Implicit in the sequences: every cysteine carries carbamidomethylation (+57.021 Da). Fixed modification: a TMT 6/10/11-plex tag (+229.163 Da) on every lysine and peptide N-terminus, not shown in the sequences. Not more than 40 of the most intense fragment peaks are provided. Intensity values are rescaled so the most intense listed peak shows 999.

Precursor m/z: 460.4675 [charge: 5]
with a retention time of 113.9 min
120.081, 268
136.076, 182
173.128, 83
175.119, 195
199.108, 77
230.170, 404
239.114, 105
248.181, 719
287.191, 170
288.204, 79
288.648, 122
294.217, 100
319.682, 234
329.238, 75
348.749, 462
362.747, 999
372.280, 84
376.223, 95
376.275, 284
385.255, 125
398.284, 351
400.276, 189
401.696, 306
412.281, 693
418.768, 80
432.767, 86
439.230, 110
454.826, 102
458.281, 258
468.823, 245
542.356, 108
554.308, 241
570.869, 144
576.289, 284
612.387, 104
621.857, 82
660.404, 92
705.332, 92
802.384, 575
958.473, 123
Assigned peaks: 120.081 Imm-F | 136.076 Imm-Y | 175.119 y1 | 230.170 whole tag | 239.114 internal HT | 288.648 y4(2+) | 294.217 b1(2+) | 362.747 b2(2+) | 401.696 y6(2+) | 412.281 b3(2+) | 439.230 y3 | 468.823 b4(2+) | 542.356 b5(2+) | 570.869 b6(2+) | 576.289 y4 | 612.387 b7-H2O(2+) | 705.332 y5 | 802.384 y6 | 958.473 y8
Peptide call: KHVLFGTVGVPEHTYR
Match probability: 99%
Precursor error: -1.7 ppm
Matched intensity: 57%
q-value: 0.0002
Source protein: Thy-1 membrane glycoprotein (THY1, P04216)
Position in protein: 60-75

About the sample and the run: Organism(s): Homo sapiens. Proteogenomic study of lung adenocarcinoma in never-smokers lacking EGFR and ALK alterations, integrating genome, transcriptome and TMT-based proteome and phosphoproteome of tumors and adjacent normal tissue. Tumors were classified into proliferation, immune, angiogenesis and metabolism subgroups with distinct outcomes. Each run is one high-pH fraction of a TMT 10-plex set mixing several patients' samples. Conditions of this sample: material: lung tissue; clinical group: never-smoker lung adenocarcinoma without EGFR or ALK alteration; extract: tryptic peptides, high-pH reversed-phase fraction, global proteome; fraction: 10. Protein cleavage by trypsin. Precursors were fragmented using HCD; instrument: Q Exactive.